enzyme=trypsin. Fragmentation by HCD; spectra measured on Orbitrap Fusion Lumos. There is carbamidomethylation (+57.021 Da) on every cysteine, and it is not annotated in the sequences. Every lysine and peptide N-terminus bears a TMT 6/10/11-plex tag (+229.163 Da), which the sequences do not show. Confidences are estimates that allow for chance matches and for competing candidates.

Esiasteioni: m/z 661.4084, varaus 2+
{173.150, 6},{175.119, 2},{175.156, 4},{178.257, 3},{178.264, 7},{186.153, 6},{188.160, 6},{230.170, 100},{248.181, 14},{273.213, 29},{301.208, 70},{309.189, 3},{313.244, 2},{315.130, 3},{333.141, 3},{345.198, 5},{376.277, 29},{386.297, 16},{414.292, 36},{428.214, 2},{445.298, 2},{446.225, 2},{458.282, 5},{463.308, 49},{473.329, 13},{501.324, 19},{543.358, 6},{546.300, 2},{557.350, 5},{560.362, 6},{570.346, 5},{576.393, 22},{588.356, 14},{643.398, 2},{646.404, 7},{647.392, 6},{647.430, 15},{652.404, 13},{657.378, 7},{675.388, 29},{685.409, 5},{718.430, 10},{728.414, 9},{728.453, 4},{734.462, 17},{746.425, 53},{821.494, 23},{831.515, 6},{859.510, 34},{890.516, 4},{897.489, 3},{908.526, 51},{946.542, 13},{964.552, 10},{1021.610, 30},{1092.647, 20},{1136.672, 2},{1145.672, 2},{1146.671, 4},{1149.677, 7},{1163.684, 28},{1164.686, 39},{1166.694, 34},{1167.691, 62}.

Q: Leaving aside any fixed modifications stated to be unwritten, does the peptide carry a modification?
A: No, none to report.

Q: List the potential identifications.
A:
* AISSSAISK | firm

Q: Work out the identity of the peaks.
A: 376.277 y1 | 463.308 y2 | 576.393 y3 | 647.430 y4 | 734.462 y5 | 821.494 y6 | 908.526 y7 | 1021.610 y8 | 301.208 b1 | 414.292 b2 | 501.324 b3 | 588.356 b4 | 675.388 b5 | 746.425 b6 | 859.510 b7 | 946.542 b8 | 445.298 y2-H2O | 890.516 y7-H2O | 570.346 b4-H2O | 657.378 b5-H2O | 728.414 b6-H2O | 273.213 a1 | 386.297 a2 | 473.329 a3 | 560.362 a4 | 647.392 a5 | 718.430 a6 | 831.515 a7 | 652.404 parent-H2O++ | 333.141 int. SSSA | 230.170 cleaved tag

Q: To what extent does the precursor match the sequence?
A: The calculated value is m/z 661.4082, and the resulting error is +0.3 ppm.

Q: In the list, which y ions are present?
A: y1, y2, y3, y4, y5, y6, y7 and y8.